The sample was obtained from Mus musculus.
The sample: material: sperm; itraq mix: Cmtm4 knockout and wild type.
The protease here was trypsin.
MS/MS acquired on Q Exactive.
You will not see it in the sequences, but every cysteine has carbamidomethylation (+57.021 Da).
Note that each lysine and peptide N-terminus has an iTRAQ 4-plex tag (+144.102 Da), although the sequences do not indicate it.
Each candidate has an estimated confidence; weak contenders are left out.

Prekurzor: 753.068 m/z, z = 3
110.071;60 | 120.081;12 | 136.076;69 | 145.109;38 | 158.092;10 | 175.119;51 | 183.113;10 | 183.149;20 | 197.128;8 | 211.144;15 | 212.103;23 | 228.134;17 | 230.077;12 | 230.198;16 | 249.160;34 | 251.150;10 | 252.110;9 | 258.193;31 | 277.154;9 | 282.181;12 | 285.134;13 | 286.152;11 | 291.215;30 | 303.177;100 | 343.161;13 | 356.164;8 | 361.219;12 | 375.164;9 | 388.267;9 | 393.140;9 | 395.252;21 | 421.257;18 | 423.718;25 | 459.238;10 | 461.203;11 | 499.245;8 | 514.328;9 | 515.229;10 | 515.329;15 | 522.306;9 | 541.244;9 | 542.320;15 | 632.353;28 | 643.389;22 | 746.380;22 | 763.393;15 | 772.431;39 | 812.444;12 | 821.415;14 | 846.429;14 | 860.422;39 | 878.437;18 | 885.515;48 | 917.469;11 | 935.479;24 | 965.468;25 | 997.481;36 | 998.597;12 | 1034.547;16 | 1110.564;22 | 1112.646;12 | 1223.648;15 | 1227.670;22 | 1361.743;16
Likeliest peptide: LYPNMTAVLLHNSQLDQR, 99%
Calculated mass: 2256.1807 Da | Backbone bonds with an ion: 12 of 17 | Protein: Polyribonucleotide nucleotidyltransferase 1, mitochondrial (Pnpt1, Q8K1R3) | Residues: 698-715 | Species: Mus musculus | Observed mass: 2256.182 Da
Fragment ions: 175.119 is y1 | 303.177 is y2 | 746.380 is y6 | 860.422 is y7 | 997.481 is y8 | 499.245 is y8^2 | 1110.564 is y9 | 1223.648 is y10 | 258.193 is b1 | 421.257 is b2 | 632.353 is b4 | 763.393 is b5 | 935.479 is b7 | 1034.547 is b8 | 158.092 is y1-NH3 | 286.152 is y2-NH3 | 846.429 is b6-H2O | 917.469 is b7-H2O | 230.198 is a1 | 212.103 is internal-PN | 251.150 is internal-LH | 252.110 is internal-HN | 375.164 is internal-YPN | 515.229 is internal-PNMTA | 110.071 is Imm-H | 136.076 is Imm-Y | 145.109 is intact tag